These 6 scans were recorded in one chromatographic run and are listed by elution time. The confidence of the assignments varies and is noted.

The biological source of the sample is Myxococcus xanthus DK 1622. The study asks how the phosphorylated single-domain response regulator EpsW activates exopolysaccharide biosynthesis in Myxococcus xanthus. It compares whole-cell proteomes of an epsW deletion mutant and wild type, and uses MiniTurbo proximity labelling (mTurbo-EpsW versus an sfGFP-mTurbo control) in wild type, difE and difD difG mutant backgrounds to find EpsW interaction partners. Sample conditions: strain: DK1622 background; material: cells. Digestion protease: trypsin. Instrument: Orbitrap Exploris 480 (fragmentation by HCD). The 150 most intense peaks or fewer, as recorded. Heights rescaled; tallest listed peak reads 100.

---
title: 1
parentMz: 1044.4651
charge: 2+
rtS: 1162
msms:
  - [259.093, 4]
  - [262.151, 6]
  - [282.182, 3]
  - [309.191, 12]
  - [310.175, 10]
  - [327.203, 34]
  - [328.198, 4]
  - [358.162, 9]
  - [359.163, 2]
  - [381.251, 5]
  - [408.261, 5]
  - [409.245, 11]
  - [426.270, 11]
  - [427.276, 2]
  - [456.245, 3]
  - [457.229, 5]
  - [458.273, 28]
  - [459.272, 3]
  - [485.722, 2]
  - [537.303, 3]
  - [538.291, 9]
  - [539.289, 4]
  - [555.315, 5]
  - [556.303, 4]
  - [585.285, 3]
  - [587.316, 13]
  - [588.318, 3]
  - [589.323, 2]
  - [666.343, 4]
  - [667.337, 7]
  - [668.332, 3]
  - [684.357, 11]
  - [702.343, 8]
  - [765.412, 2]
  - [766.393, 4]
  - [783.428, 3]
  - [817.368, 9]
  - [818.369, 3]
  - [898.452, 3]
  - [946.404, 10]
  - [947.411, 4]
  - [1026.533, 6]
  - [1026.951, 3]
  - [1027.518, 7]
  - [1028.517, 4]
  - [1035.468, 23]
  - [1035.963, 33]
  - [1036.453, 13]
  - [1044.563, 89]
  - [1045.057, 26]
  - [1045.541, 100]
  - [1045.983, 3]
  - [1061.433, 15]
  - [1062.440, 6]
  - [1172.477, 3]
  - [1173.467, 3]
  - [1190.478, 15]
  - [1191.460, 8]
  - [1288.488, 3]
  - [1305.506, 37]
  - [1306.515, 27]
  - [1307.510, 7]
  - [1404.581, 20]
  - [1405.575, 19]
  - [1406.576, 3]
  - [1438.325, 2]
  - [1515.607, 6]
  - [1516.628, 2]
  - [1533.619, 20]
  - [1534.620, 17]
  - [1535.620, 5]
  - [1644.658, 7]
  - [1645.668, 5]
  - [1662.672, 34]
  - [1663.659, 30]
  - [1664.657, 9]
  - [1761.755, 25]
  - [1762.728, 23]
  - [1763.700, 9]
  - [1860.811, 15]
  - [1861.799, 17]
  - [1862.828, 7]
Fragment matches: 259.093 = EE internal, 262.151 = y2, 309.191 = b3-H2O, 310.175 = b3-NH3, 327.203 = b3, 358.162 = VEE internal, 359.163 = VEE internal+i, 408.261 = b4-H2O, 409.245 = b4-NH3, 426.270 = b4, 427.276 = b4+i, 457.229 = VVEE internal, 458.273 = y4, 459.272 = y4+i, 537.303 = b5-H2O, 538.291 = b5-NH3, 539.289 = b5-NH3+i, 555.315 = b5, 587.316 = y5, 588.318 = y5+i, 589.323 = y5+2i, 666.343 = b6-H2O, 667.337 = b6-NH3, 684.357 = b6, 702.343 = y6, 765.412 = b7-H2O, 766.393 = b7-NH3, 783.428 = b7, 817.368 = y7, 818.369 = y7+i, 898.452 = b8, 946.404 = y8, 947.411 = y8+i, 1035.468 = precursor-H2O²⁺, 1035.963 = precursor-NH3²⁺, 1061.433 = y9, 1062.440 = y9+i, 1172.477 = y10-H2O, 1190.478 = y10, 1288.488 = y11-NH3, 1305.506 = y11, 1306.515 = y11+i, 1307.510 = y11+2i, 1404.581 = y12, 1405.575 = y12+i, 1406.576 = y12+2i, 1515.607 = y13-H2O, 1533.619 = y13, 1534.620 = y13+i, 1535.620 = y13+2i, 1644.658 = y14-H2O, 1645.668 = y14-H2O+i, 1662.672 = y14, 1860.811 = y16, 1861.799 = y16+i
Suggested sequence: QVVVEEVDEDEDDEPVSR
Certainty: 99%
Residues the ladder does not order: Q1-V2, P15-V16, S17-R18

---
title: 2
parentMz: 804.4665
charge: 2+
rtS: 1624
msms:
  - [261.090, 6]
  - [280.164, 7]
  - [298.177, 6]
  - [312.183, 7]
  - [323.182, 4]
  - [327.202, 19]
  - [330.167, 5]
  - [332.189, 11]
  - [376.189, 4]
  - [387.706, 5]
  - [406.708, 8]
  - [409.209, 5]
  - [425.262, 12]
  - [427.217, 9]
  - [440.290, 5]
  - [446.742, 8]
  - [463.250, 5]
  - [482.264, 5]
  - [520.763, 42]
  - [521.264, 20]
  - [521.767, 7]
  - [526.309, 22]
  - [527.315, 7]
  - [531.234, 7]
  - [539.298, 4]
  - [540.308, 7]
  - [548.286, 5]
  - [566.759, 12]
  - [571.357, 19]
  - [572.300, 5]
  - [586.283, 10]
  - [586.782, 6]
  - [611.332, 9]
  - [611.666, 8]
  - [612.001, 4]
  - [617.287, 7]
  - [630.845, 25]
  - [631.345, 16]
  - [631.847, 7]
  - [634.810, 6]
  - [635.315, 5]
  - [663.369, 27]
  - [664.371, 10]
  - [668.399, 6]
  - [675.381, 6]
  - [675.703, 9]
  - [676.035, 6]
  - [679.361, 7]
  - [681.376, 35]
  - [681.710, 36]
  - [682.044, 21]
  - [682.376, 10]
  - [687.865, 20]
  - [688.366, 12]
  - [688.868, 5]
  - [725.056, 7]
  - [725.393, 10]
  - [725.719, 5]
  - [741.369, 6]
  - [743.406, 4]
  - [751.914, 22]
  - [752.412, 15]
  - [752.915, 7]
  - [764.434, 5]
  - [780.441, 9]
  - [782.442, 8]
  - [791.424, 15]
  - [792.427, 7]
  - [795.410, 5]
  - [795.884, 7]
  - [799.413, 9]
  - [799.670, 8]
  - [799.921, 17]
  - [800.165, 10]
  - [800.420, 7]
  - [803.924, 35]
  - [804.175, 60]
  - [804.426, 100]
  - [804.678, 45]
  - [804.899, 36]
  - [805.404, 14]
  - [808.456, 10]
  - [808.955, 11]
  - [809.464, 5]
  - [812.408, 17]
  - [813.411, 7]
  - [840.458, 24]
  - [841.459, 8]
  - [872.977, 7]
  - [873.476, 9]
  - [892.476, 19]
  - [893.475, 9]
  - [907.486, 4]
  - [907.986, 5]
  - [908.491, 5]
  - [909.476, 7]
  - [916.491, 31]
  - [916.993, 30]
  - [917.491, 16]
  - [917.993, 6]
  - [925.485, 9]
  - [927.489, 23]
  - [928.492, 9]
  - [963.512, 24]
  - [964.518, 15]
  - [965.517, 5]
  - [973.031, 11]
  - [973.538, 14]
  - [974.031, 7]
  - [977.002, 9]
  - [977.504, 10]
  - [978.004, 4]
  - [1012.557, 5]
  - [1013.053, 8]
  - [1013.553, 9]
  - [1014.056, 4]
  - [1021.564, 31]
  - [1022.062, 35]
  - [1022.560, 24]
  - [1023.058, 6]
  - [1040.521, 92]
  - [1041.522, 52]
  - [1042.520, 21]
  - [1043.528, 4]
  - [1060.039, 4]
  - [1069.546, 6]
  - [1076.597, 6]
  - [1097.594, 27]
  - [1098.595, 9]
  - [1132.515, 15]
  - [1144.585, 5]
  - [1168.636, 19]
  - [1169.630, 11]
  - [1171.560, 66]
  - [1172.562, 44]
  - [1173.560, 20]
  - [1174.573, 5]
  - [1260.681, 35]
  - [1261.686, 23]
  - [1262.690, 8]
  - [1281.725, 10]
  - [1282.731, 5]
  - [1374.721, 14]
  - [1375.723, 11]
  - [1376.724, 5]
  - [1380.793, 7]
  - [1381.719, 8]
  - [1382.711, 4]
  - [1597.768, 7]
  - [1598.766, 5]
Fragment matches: 327.202 = b3, 440.290 = b4, 571.357 = y5, 725.393 = y7-H2O, 743.406 = y7, 840.458 = y8, 841.459 = y8+i, 909.476 = y9-H2O, 927.489 = y9, 928.492 = y9+i, 1097.594 = y11, 1098.595 = y11+i, 1168.636 = y12, 1169.630 = y12+i, 1281.725 = y13, 1282.731 = y13+i, 1380.793 = y14
Suggested sequence: VQVIAGLSPGDPVVTR
Certainty: 90%
Residues the ladder does not order: V1-Q2, G6-L7, G10-D11, P12-R16

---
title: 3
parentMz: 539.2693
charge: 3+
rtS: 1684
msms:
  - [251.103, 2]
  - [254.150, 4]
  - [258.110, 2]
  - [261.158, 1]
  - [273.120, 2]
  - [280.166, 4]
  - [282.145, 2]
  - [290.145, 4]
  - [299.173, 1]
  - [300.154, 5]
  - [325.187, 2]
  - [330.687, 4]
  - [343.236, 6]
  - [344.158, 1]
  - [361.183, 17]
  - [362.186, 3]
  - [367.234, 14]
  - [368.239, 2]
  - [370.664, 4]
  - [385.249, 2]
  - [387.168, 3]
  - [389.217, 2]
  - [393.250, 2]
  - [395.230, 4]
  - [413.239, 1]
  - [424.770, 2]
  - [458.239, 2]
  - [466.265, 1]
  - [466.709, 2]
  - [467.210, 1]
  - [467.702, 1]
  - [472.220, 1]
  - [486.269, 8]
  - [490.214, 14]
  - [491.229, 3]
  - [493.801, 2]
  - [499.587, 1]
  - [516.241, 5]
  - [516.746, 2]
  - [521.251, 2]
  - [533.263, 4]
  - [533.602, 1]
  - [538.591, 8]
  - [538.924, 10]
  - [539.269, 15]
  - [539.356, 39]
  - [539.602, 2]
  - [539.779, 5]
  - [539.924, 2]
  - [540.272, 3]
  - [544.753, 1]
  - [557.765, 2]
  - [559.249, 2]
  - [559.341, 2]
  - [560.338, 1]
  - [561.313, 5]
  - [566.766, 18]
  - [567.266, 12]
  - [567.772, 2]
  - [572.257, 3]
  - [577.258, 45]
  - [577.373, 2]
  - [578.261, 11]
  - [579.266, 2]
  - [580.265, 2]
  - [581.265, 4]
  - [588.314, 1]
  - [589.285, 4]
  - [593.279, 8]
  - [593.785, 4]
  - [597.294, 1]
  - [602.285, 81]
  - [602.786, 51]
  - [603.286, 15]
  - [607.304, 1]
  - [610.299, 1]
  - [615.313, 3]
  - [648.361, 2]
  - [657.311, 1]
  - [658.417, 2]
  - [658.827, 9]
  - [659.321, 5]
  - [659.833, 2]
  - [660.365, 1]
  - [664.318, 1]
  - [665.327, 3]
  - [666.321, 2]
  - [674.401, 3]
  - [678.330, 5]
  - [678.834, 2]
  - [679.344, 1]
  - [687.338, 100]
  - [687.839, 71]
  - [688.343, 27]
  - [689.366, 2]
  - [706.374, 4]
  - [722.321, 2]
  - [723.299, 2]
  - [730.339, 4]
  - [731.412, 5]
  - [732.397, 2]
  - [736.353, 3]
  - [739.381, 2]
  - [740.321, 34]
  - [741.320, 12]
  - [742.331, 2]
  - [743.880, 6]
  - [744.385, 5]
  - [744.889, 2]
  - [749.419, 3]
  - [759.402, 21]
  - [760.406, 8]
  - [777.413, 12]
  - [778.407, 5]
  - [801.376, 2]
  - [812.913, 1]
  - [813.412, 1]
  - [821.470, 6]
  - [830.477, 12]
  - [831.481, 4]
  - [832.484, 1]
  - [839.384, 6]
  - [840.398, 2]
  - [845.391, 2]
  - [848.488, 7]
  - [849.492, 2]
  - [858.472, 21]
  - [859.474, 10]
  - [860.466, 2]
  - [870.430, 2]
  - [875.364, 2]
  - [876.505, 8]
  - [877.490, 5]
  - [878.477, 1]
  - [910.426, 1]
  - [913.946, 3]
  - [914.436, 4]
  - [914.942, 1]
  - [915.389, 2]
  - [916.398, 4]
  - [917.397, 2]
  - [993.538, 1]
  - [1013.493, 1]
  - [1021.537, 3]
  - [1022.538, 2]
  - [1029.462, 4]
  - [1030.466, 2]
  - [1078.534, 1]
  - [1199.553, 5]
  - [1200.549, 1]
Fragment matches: no ion series assigned
Suggested sequence: none found

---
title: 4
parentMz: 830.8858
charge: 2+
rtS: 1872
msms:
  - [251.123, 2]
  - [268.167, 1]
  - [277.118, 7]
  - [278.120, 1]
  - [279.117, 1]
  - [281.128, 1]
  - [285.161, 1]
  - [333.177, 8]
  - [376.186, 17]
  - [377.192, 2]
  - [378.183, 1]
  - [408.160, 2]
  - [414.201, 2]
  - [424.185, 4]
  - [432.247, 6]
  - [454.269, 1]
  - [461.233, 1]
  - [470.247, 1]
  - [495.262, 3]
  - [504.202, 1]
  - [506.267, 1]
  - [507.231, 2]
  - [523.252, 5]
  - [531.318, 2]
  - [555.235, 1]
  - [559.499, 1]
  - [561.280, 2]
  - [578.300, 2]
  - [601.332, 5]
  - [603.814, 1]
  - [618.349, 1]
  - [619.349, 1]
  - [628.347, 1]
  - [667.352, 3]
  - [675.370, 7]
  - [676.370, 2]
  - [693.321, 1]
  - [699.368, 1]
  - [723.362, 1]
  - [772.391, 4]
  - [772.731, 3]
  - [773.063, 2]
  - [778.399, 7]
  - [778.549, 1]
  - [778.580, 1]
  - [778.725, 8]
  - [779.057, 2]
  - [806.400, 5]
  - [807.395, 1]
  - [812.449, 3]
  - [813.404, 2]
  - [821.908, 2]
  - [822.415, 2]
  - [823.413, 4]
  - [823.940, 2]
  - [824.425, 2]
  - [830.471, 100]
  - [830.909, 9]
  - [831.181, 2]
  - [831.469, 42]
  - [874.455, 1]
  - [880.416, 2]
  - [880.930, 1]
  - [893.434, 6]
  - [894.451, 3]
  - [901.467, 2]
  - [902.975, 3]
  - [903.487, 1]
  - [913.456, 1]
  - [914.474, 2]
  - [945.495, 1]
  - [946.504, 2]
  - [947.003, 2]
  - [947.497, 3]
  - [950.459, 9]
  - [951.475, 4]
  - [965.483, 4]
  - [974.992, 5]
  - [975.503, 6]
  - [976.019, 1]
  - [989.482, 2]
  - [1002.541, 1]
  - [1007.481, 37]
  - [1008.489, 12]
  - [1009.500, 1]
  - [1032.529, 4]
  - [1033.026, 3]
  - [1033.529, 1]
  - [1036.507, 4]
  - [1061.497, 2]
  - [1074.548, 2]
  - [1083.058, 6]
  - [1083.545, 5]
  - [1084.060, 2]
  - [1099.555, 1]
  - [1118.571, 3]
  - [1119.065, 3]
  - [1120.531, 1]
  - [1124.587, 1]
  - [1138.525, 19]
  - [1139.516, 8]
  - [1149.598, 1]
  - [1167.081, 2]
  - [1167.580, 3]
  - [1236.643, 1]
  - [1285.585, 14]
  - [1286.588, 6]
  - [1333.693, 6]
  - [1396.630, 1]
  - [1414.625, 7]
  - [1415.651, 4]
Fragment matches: 251.123 = FM-CO internal, 277.118 = FE internal, 278.120 = FE internal+i, 279.117 = FM internal, 333.177 = y3, 376.186 = b3, 377.192 = b3+i, 408.160 = EFM internal, 424.185 = FEF internal, 432.247 = y4, 495.262 = a4, 523.252 = b4, 531.318 = y5, 618.349 = y6, 675.370 = y7, 676.370 = y7+i, 806.400 = y8, 893.434 = y9, 950.459 = y10, 989.482 = y11-H2O, 1007.481 = y11, 1008.489 = y11+i, 1009.500 = y11+2i, 1120.531 = y12-H2O, 1138.525 = y12, 1285.585 = y13, 1286.588 = y13+i, 1396.630 = y14-H2O, 1414.625 = y14
Suggested sequence: VFEFMGGSMGSVVGEK
Certainty: 99%
Residues the ladder does not order: V1-F2, G14-K16

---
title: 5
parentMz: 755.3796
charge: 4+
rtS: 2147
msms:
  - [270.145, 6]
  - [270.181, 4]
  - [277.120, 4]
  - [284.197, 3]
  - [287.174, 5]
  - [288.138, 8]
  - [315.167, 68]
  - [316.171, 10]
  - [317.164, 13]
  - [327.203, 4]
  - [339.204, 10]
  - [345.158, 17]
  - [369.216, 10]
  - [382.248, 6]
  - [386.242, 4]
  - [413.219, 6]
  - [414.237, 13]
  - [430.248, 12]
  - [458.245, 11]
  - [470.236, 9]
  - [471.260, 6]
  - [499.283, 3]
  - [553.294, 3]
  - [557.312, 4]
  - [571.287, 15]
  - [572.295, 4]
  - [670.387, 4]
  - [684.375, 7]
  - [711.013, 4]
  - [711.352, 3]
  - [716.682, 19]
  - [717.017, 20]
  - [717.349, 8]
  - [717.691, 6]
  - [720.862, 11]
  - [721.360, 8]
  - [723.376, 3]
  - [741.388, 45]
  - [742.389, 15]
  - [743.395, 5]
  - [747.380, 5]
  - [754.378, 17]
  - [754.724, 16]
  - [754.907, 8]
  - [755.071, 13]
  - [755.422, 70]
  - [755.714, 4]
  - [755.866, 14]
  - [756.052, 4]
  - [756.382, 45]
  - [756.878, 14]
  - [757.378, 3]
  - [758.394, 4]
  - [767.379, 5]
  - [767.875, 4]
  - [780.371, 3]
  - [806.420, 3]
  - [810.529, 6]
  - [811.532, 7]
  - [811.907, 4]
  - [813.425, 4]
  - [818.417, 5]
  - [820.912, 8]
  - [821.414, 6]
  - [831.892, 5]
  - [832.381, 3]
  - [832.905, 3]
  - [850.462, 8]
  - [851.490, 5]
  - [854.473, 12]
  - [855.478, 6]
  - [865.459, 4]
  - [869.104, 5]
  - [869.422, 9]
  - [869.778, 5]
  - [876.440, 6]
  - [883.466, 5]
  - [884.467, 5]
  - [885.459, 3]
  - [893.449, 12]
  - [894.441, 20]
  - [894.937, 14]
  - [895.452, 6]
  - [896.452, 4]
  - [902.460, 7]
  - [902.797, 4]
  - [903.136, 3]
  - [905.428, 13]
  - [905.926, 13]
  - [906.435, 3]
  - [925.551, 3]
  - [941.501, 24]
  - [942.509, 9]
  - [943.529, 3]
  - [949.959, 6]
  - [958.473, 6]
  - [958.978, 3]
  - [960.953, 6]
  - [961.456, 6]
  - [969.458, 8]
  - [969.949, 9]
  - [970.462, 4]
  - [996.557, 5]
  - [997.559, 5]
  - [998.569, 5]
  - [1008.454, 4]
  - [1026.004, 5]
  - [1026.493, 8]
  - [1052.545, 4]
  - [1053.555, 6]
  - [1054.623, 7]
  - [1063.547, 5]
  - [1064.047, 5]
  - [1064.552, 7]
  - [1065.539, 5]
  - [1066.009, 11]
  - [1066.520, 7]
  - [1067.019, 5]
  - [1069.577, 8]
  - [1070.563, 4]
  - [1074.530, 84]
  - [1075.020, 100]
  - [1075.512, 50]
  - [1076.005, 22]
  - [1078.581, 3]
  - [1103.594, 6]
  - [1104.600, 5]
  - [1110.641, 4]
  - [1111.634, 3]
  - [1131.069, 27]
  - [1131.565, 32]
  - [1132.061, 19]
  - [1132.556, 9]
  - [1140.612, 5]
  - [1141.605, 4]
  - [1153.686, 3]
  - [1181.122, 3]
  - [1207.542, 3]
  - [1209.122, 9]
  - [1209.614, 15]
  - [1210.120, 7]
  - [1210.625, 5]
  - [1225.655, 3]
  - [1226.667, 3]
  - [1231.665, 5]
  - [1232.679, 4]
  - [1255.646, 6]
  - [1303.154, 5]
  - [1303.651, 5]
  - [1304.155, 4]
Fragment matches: no ion series assigned
Suggested sequence: no reliable match

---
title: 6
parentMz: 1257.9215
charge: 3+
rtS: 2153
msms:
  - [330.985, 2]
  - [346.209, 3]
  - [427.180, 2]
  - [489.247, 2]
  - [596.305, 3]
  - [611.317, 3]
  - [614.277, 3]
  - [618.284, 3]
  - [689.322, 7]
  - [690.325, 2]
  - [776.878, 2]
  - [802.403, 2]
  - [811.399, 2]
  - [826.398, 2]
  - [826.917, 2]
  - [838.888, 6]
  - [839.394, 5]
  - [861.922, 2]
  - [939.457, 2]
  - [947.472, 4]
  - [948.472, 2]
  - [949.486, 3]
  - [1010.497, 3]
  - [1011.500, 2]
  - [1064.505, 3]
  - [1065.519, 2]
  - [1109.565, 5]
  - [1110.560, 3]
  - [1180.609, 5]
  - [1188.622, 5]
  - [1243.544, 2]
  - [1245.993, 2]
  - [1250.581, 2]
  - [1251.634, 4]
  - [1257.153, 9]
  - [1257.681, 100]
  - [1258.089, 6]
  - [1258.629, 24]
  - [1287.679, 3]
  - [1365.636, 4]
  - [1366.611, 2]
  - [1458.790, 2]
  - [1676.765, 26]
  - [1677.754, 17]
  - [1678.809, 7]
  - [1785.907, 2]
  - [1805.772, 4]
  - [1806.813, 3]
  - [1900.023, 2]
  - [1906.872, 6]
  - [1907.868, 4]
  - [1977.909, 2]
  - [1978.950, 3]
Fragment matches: 489.247 = y4, 596.305 = PAVEAQ internal, 611.317 = b6, 618.284 = y5, 689.322 = y6, 690.325 = y6+i, 802.403 = y7, 811.399 = b8, 838.888 = y14²⁺, 839.394 = y14²⁺+i, 939.457 = b9, 949.486 = y8, 1010.497 = b10, 1011.500 = b10+i, 1064.505 = y9, 1109.565 = b11, 1110.560 = b11+i, 1180.609 = b12, 1250.581 = y10, 1251.634 = b13, 1365.636 = y11, 1676.765 = y14, 1805.772 = y15, 1906.872 = y16, 1907.868 = y16+i, 1977.909 = y17
Suggested sequence: QSQPAVEAQAVAAEDGVAAATEPDVDWDFIAEQEGR as its M+1 isotope
Certainty: 98%
Residues the ladder does not order: Q1-V6, E7-A8, E14-A19, P23-V25, Q33-R36